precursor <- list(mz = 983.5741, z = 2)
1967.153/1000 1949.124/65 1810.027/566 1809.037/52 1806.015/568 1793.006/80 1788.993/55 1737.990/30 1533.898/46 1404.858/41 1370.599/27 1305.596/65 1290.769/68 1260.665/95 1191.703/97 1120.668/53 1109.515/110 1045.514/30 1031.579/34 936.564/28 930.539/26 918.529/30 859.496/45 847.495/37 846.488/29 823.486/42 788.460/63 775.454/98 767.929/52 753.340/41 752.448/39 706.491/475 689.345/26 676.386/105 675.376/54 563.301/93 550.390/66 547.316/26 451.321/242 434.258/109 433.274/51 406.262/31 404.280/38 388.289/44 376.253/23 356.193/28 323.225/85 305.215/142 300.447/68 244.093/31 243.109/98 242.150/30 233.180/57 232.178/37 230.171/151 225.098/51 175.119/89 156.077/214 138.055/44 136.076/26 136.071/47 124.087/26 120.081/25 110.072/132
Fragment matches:
| m/z | ion |
|---|---|
| 242.150 | internal VAA |
| 305.215 | intact tag |
| 406.262 | a1 |
| 434.258 | b1 |
| 451.321 | y1 |
| 563.301 | b2 |
| 676.386 | b3 |
| 706.491 | y3 |
| 775.454 | b4 |
| 846.488 | b5 |
| 1120.668 | y7 |
| 1191.703 | y8 |
| 1260.665 | b9 |
| 1290.769 | y9 |
Assignment: (+304.21)-EELVAAVEDVRK(+304.21)
Certainty: high, 98%
Not ruled out: n/a
Share of listed intensity explained: 26%; Cleavages seen: 7 of 11; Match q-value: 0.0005; Measured neutral mass: 1965.134 Da; Residues the ladder does not order: A6-D9, V10-R11

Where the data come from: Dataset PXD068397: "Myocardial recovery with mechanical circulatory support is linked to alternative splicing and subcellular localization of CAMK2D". Sample source (organism): Homo sapiens. Proteins were proteolysed with trypsin. Instrument used: Q Exactive HF-X. Fragment m/z values are singly charged equivalents where a charge could be assigned, and as recorded otherwise.